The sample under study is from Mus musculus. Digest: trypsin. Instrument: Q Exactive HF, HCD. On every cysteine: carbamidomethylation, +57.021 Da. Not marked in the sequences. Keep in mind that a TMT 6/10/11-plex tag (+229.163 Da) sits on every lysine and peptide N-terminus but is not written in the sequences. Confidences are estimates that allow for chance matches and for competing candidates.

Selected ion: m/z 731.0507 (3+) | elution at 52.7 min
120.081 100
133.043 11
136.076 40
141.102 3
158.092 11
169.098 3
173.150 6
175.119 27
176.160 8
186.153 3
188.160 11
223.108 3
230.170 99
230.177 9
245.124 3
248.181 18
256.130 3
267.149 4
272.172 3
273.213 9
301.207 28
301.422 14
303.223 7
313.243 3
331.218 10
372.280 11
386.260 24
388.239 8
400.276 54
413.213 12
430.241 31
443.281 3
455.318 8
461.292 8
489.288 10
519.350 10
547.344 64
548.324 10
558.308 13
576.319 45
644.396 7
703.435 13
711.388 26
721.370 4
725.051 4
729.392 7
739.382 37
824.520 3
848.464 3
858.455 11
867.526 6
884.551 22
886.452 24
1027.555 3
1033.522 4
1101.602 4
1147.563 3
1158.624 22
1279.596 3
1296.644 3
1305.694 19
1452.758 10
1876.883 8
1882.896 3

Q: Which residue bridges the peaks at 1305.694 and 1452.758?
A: Gap of 147.064 observed, consistent with residue mass 147.068 for phenylalanine (F).

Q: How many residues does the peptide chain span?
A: Residue count: 16.

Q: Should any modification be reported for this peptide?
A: No.

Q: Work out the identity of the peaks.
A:
  175.119 y1
  430.241 y4
  884.551 y6
  1101.602 y8
  1158.624 y9
  1305.694 y10
  1452.758 y11
  331.218 b1
  388.239 b2
  489.288 b3
  576.319 b4
  739.382 b5
  886.452 b6
  1033.522 b7
  1147.563 b9
  158.092 y1-NH3
  245.124 y2-NH3
  413.213 y4-NH3
  867.526 y6-NH3
  1027.555 y7-NH3
  558.308 b4-H2O
  721.370 b5-H2O
  303.223 a1
  461.292 a3
  548.324 a4
  711.388 a5
  858.455 a6
  725.051 p-H2O^3+
  141.102 internal PA-CO
  169.098 internal PA
  256.130 internal PAS
  455.318 internal PK
  120.081 immonium F
  133.043 immonium C(cam)
  136.076 immonium Y
  230.170 intact tag

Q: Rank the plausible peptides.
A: TGTSYFFGGCPKPASR
Confidence: near certain, 99%